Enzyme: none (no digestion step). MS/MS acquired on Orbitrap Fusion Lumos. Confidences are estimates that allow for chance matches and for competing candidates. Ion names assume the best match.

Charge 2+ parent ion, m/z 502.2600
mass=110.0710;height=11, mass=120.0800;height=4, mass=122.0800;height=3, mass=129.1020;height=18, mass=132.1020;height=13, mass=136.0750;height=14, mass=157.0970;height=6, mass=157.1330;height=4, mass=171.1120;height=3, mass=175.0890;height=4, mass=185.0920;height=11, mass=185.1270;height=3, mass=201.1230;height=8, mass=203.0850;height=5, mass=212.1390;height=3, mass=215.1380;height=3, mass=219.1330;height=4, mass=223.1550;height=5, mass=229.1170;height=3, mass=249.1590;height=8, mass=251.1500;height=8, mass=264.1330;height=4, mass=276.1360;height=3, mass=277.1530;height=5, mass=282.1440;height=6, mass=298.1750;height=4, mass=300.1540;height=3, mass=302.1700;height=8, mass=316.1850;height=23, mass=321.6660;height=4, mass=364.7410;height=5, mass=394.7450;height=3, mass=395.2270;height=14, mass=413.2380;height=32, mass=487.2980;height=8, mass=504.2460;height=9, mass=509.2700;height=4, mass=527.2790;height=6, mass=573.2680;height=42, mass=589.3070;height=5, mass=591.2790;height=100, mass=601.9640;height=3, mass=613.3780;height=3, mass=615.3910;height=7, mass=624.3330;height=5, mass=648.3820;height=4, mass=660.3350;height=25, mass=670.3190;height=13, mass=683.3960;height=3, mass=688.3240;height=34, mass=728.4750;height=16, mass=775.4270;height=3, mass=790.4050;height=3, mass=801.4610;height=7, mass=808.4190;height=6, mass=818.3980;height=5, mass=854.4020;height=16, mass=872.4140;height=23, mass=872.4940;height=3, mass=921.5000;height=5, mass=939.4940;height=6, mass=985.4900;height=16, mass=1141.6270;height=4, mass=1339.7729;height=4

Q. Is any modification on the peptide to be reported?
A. Yes, it has oxidation on M2.

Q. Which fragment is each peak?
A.
  132.1020 y1
  219.1330 y2
  316.1850 y3
  413.2380 y4
  276.1360 b2
  504.2460 b4
  591.2790 b5
  688.3240 b6
  872.4140 b8
  201.1230 y2-H2O
  298.1750 y3-H2O
  395.2270 y4-H2O
  212.1390 b2-CH4SO
  527.2790 b5-CH4SO
  573.2680 b5-H2O
  624.3330 b6-CH4SO
  670.3190 b6-H2O
  808.4190 b8-CH4SO
  854.4020 b8-H2O
  660.3350 a6
  157.0970 internal SP-CO
  185.0920 internal SP
  229.1170 internal VE
  264.1330 internal SPP-H2O
  282.1440 internal SPP

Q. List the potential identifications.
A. KM[Oxidation]VESPPSL (confidence 0.99)

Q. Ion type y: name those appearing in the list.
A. y1, y2, y3 and y4.

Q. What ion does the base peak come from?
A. The peak at m/z 591.2790 belongs to b5, i.e. the first 5 residues (KMVES), charge 1+.

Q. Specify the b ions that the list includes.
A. b2, b4, b5, b6 and b8.